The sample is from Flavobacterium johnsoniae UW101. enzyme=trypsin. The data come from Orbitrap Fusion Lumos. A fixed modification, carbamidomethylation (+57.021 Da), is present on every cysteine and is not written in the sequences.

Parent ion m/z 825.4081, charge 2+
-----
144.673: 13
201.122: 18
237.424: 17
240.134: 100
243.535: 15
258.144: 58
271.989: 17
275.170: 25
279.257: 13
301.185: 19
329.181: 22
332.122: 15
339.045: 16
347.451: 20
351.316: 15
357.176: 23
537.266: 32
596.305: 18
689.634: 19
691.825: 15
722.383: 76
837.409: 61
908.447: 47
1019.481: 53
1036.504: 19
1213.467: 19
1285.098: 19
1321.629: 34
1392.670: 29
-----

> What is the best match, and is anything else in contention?
1. GSLAGDIQAN[Deamidated]GKFDQK	98%

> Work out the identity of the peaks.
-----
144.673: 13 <none>
201.122: 18 <SL internal>
237.424: 17 <none>
240.134: 100 <b3-H2O+>
243.535: 15 <none>
258.144: 58 <b3+>
271.989: 17 <none>
275.170: 25 <y2+>
279.257: 13 <none>
301.185: 19 <a4+>
329.181: 22 <b4+>
332.122: 15 <none>
339.045: 16 <none>
347.451: 20 <none>
351.316: 15 <none>
357.176: 23 <DIQ internal>
537.266: 32 <y4+>
596.305: 18 <b7-H2O+>
689.634: 19 <none>
691.825: 15 <none>
722.383: 76 <y6+>
837.409: 61 <y7+>
908.447: 47 <y8+>
1019.481: 53 <y9-NH3+>
1036.504: 19 <y9+>
1213.467: 19 <none>
1285.098: 19 <none>
1321.629: 34 <y12+>
1392.670: 29 <y13+>
-----

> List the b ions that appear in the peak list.
b3 and b4.

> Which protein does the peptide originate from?
AsmA family protein (Fjoh_1548, A5FJN3), residues 417 to 432.

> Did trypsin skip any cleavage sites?
Count: 1. Location: after K12.